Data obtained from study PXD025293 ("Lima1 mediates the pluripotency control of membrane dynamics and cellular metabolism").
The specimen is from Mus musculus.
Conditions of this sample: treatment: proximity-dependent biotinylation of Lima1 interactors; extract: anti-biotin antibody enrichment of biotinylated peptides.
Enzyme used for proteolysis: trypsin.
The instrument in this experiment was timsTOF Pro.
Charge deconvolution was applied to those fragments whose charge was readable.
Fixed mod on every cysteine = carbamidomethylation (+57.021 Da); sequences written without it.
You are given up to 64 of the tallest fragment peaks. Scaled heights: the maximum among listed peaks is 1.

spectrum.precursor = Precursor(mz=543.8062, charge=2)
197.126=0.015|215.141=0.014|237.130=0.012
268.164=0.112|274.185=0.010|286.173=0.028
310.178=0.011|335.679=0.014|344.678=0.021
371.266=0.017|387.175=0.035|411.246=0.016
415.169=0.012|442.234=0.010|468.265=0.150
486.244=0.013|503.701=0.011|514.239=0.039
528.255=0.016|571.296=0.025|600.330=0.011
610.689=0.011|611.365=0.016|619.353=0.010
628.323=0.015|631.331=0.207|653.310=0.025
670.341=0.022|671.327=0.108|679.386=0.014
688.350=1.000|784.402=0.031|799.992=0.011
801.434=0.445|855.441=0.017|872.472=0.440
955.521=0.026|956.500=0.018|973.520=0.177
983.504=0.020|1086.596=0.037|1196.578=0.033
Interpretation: LTAIGYGHVR, 0.99
Error: -0.3 ppm; Bonds covered: 8 of 9; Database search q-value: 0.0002; Organism: Mus musculus; Precursor neutral mass: 1085.598 Da; Cleavage: one end was not made by the enzyme
Fragment ions: [(688.350, "y6"), (801.434, "y7"), (872.472, "y8"), (631.331, "y5"), (973.520, "y9"), (468.265, "y4"), (268.164, "b3-H2O"), (671.327, "y6-NH3"), (1086.596, "prec"), (784.402, "y7-NH3"), (286.173, "b3"), (955.521, "y9-H2O"), (344.678, "y6²⁺"), (956.500, "y9-NH3"), (855.441, "y8-NH3"), (411.246, "y3"), (197.126, "b2-H2O"), (215.141, "b2"), (415.169, "GYGH internal"), (274.185, "y2")]